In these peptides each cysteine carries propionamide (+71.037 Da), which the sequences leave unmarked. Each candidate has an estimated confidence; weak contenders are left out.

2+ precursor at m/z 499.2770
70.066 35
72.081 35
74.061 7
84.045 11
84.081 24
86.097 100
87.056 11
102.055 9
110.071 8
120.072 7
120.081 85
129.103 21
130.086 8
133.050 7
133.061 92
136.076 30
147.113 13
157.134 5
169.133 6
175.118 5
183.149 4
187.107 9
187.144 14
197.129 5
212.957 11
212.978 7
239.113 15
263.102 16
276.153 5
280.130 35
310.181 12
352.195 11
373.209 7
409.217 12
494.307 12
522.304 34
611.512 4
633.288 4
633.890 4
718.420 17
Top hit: THLGLPVFN [very strong]
Monoisotopic mass: 996.5393 Da | Explained intensity: 72% | Bond coverage: 7 of 8 | Protein match: Succinate--CoA ligase [ADP/GDP-forming] subunit alpha, mitochondrial (SUCLG1, Q58DR8) | Protein positions: 94-102 | Organism: Bos taurus | Precursor neutral mass: 996.539 Da | Order taken from the database: T1-H2
Marked peaks:
- imm P, 70.07
- imm V, 72.08
- a1, 74.06
- imm L/I, 86.10
- imm N, 87.06
- imm H, 110.07
- imm F, 120.08
- y1, 133.06
- internal-PV-CO, 169.13
- internal-PV, 197.13
- b2, 239.11
- y2-NH3, 263.10
- y2, 280.13
- b6 2+, 310.18
- b3, 352.20
- b4, 409.22
- a5, 494.31
- b5, 522.30
- b7, 718.42

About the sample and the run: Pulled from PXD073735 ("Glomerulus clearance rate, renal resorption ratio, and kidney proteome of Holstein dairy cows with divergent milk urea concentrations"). Species sampled: Bos taurus. Sample conditions: strain: German Holstein; material: kidney cortex and medulla; medium: total mixed ration, 15% crude protein. Proteolysis was carried out with trypsin. Tandem mass spectra were obtained on Q Exactive HF.